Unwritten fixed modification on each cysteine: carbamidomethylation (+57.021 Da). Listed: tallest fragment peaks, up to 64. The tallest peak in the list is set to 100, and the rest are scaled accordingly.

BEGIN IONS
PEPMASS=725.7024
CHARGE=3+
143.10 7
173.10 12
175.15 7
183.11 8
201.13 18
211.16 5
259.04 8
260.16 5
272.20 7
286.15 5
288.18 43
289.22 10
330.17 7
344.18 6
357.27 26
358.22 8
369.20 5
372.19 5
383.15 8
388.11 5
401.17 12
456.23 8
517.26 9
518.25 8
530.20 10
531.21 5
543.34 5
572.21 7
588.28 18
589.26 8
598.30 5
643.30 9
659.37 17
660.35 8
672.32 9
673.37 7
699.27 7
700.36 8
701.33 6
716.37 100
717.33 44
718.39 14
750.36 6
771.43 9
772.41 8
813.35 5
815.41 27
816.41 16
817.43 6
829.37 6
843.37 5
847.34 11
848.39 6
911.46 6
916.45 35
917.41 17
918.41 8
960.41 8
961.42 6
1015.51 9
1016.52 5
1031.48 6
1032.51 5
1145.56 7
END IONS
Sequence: AAEEEIFGLAEVTVGAANDIR (99%)
Molecular formula: C94H151N25O34
Theoretical neutral mass: 2174.0855 Da
Precursor error: -0.1 ppm
Bonds covered: 17 of 20
Species: Trichodesmium erythraeum
Measured neutral mass: 2174.085 Da
Ions assigned: 716.37 (y7), 717.33 (y7 isotope), 288.18 (y2), 916.45 (y9), 815.41 (y8), 201.13 (b4++), 588.28 (y5), 917.41 (y9 isotope), 659.37 (y6), 816.41 (y8 isotope), 401.17 (b4), 847.34 (b8), 530.20 (b5), 643.30 (b6), 672.32 (b13-H2O++ or b13-NH3++), 1015.51 (y10), 517.26 (y4), 589.26 (y5 isotope), 960.41 (b9), 259.04 (y4++), 660.35 (y6 isotope), 383.15 (b4-H2O), 175.15 (y1), 272.20 (b3), 330.17 (y6++), 699.27 (y7-NH3), 143.10 (b2), 829.37 (b8-H2O), 961.42 (b9 isotope), 1031.48 (b10), 848.39 (b8 isotope), 1016.52 (y10 isotope), 531.21 (b5 isotope)

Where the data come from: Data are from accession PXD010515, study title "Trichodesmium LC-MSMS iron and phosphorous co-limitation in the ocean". The sample was obtained from Trichodesmium erythraeum IMS101. Sample details: strain: IMS101. The peptides come from proteins digested with trypsin. The instrument used was Orbitrap Fusion. Fragment masses are of low resolution, good to about 0.5 m/z.